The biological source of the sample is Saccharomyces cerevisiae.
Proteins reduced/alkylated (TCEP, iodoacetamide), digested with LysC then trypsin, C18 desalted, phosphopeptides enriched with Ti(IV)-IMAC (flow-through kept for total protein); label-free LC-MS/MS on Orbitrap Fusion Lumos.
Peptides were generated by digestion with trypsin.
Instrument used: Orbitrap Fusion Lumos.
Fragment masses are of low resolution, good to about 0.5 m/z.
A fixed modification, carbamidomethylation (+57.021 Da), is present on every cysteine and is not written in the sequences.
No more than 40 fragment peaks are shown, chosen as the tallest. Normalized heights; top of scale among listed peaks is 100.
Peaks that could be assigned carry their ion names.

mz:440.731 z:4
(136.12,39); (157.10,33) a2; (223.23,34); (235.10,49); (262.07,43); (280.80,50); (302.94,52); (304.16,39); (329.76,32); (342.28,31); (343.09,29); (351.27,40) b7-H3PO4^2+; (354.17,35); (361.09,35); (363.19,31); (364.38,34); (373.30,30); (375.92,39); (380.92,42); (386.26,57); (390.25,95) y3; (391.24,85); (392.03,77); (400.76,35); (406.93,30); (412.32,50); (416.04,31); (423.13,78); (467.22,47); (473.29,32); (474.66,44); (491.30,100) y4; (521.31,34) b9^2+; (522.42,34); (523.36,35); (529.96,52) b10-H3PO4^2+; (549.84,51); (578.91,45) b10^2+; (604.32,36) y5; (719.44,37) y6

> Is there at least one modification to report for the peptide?
Yes. What should be reported: phosphorylation on S5.

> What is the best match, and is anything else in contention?
  LAGRS(ph)PHLEDLTSRK	99%

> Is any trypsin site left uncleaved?
missed=2; after R4 and R14.

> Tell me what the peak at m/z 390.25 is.
m/z 390.25 is identified as y3, representing the last 3 residues (SRK), charge 1+.

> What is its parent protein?
Down-regulator of invasive growth 2 (DIG2, Q03373), residues 221 to 235.